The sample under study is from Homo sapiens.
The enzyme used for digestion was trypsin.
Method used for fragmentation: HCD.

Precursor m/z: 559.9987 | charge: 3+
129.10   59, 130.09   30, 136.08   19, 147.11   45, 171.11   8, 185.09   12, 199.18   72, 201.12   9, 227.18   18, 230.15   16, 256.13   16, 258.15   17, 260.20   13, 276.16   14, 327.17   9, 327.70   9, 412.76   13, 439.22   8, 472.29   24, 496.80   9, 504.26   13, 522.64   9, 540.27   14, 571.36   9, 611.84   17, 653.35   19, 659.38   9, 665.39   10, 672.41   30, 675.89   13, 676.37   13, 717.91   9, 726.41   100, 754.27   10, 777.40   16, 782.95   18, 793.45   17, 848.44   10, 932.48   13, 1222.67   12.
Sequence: LITKTEAKQEYLLK
Reliability: secure
Chemical formula: C77H132N18O23; Calculated mass: 1676.9713 Da; Precursor error: +1.8 ppm; Share of listed intensity explained: 62%; Bond coverage: 10 of 13; Precursor neutral mass: 1676.974 Da; Order taken from the database: T5-E6, A7-K8, E10-Y11
Peak labels:
129.10   59 <y1-H2O>, 130.09   30 <y1-NH3>, 136.08   19 <Y immonium>, 147.11   45 <y1>, 171.11   8 <?>, 185.09   12 <?>, 199.18   72 <a2>, 201.12   9 <?>, 227.18   18 <b2>, 230.15   16 <int TK>, 256.13   16 <?>, 258.15   17 <?>, 260.20   13 <y2>, 276.16   14 <?>, 327.17   9 <?>, 327.70   9 <?>, 412.76   13 <?>, 439.22   8 <?>, 472.29   24 <?>, 496.80   9 <y8²⁺>, 504.26   13 <?>, 522.64   9 <?>, 540.27   14 <?>, 571.36   9 <?>, 611.84   17 <y10²⁺>, 653.35   19 <b11²⁺>, 659.38   9 <?>, 665.39   10 <y5>, 672.41   30 <?>, 675.89   13 <y11²⁺>, 676.37   13 <?>, 717.91   9 <?>, 726.41   100 <y12²⁺>, 754.27   10 <?>, 777.40   16 <?>, 782.95   18 <y13²⁺>, 793.45   17 <y6>, 848.44   10 <?>, 932.48   13 <?>, 1222.67   12 <y10>.